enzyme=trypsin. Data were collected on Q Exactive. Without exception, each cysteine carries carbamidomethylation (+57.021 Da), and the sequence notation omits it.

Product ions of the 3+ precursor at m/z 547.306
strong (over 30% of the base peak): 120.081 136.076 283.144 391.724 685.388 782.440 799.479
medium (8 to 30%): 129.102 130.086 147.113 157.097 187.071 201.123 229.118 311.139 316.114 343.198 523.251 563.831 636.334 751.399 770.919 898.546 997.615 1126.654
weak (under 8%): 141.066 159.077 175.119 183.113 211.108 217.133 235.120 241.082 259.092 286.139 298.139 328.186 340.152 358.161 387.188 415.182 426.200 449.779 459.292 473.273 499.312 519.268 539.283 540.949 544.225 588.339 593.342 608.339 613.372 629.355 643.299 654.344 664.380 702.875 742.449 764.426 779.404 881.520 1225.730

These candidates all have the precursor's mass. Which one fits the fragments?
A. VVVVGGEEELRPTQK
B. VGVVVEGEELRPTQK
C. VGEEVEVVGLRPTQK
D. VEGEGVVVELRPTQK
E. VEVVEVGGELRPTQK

C, i.e. VGEEVEVVGLRPTQK. For the b and y ions, the match counts are 4 for A, 5 for B, 17 for C, 9 for D and 6 for E.

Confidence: high, 99%
Fragment annotation: 147.113 -> y1+, 473.273 -> y4+, 742.449 -> y6+, 799.479 -> y7+, 898.546 -> y8+, 449.779 -> y8++, 997.615 -> y9+, 499.312 -> y9++, 1126.654 -> y10+, 563.831 -> y10++, 1225.730 -> y11+, 613.372 -> y11++, 770.919 -> y14++, 157.097 -> b2+, 286.139 -> b3+, 415.182 -> b4+, 643.299 -> b6+, 130.086 -> y1-NH3+, 782.440 -> y7-NH3+, 391.724 -> y7-NH3++, 881.520 -> y8-NH3+, 129.102 -> a2+, 387.188 -> a4+, 159.077 -> int. GE-CO, 187.071 -> int. GE, 201.123 -> int. EV-CO, 211.108 -> int. EV-H2O, 229.118 -> int. EV, 241.082 -> int. EE-H2O, 259.092 -> int. EE, 316.114 -> int. GEE, 328.186 -> int. VEV, 340.152 -> int. EEV-H2O, 358.161 -> int. EEV